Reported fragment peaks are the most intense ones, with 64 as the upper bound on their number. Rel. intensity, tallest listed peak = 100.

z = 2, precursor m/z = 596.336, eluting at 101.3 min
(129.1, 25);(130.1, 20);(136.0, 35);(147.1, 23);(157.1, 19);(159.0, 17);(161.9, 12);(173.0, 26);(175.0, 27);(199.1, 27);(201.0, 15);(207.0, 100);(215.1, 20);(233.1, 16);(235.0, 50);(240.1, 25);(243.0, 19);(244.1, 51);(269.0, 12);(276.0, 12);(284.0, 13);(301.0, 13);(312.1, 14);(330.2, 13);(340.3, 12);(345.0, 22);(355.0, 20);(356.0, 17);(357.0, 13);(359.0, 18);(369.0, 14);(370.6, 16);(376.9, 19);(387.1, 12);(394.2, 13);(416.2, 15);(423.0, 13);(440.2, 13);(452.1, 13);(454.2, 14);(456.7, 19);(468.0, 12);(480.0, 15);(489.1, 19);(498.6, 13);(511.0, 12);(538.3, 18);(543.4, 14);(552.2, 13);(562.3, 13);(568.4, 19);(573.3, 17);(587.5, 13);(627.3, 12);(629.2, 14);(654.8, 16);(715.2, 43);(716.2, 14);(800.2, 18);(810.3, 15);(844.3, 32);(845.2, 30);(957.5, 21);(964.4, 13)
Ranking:
- SFIEGSLLTPK (secure)
PTMs: none; Formula: C55H90N12O17; Intensity explained: 30%; Backbone bonds with an ion: 6 of 10; From protein: Oxysterol-binding protein 2 (OSBP2, Q969R2); Protein's organism: Homo sapiens
Assigned peaks: y1 147.1 | a2 207.0 | b2 235.0 | y2 244.1 | y3 345.0 | y4-H2O 440.2 | parent-H2O 2+ 587.5 | y7 715.2 | y7 isotope 716.2 | y8 844.3 | y9 957.5

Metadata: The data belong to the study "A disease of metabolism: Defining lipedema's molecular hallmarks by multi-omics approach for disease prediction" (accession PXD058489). The sample was obtained from Homo sapiens. Protein cleavage by trypsin. The data come from Orbitrap Fusion Lumos. Fragment m/z values are accurate only to about 0.5.